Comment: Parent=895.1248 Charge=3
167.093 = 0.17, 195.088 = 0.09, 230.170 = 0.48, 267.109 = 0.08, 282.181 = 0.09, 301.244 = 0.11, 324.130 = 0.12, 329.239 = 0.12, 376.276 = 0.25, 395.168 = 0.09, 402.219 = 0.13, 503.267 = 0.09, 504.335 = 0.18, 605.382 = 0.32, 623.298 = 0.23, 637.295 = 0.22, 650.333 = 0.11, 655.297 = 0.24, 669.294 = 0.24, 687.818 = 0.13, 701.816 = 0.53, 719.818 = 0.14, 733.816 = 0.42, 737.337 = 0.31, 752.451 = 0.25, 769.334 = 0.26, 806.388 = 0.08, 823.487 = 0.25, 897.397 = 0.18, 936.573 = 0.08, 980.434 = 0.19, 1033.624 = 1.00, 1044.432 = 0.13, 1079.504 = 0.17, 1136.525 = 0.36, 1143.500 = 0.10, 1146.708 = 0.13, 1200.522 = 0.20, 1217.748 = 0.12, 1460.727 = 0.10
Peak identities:
int GH-CO	167.093
int GH	195.088
intact tag	230.170
int HE	267.109
int ALP	282.181
int GHE	324.130
y1	376.276
int GHEA	395.168
b2	402.219
b3	503.267
y2	504.335
y3	605.382
b4	650.333
b10++	669.294
b11++	733.816
y4	752.451
b12++	769.334
y5	823.487
b6	897.397
y6	936.573
b7-CH4SO	980.434
y7	1033.624
b7	1044.432
b8-CH4SO	1079.504
b9-CH4SO	1136.525
b8	1143.500
y8	1146.708
b9	1200.522
y9	1217.748
Interpretation: (+229.16)-GDTFSC(+57.02)M(+15.99)VGHEALPLAFTQK(+229.16) (99%)
Mods: a TMT 6/10/11-plex tag on the N-terminus, carbamidomethylation on C6, oxidation on M7 and a TMT 6/10/11-plex tag on K20 | Chemical formula: C113[13C]8H189N27[15N]2O35S2 | Calculated mass: 2682.3551 Da | Error: -1.0 ppm | Explained intensity: 74% | From protein: Immunoglobulin heavy constant alpha 1 (IGHA1, P01876) | Order taken from the database: G1-D2, S5-C6

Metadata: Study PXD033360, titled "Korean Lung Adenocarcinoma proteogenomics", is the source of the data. In terms of species, the sample is from Homo sapiens. Sample conditions: material: lung tissue; clinical group: never-smoker lung adenocarcinoma without EGFR or ALK alteration; extract: tryptic peptides, high-pH reversed-phase fraction, global proteome; fraction: 7. The digesting enzyme was trypsin. Acquired on Q Exactive with HCD.